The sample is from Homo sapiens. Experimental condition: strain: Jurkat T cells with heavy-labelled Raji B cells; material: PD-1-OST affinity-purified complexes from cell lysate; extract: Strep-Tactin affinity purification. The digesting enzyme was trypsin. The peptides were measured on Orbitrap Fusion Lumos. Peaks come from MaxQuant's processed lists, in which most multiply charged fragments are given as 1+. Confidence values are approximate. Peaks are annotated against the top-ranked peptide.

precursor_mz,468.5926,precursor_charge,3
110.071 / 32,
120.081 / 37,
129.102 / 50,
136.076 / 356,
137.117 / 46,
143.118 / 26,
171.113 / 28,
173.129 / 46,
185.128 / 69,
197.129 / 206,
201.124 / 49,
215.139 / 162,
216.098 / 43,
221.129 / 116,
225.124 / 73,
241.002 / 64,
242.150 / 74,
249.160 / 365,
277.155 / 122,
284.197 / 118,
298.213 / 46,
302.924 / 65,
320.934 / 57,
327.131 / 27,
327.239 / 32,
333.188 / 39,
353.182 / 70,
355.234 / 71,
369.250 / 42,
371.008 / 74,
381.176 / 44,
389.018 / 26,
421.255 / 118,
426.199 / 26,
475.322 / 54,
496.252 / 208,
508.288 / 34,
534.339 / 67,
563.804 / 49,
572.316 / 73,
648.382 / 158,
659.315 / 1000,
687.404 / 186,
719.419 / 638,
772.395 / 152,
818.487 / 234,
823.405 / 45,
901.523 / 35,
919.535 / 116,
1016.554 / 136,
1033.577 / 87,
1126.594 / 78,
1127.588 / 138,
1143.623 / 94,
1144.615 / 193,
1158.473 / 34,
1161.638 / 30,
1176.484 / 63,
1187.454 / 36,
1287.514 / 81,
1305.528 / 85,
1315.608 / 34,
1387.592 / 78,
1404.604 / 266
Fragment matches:
ion	m/z
immonium H	110.071
y1	185.128
a2	215.139
b2-H2O	225.124
y2	284.197
b3-H2O	353.182
y3	421.255
y9-H2O^2	508.288
y4	534.339
y10-H2O^2	572.316
y5	648.382
y6	719.419
y7	818.487
y8-H2O	901.523
y8	919.535
y9-NH3	1016.554
y9	1033.577
y10-H2O	1143.623
y10-NH3	1144.615
y10	1161.638
Ranked matches:
1. ELQNTVANLHVR(+10.01) | 99%
Modified residues: a heavy SILAC label on R12
Elemental formula: C53[13C]6H100N16[15N]4O19
Theoretical neutral mass: 1402.7556 Da
Bond coverage: 10 of 11
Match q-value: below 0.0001
Taxon: Homo sapiens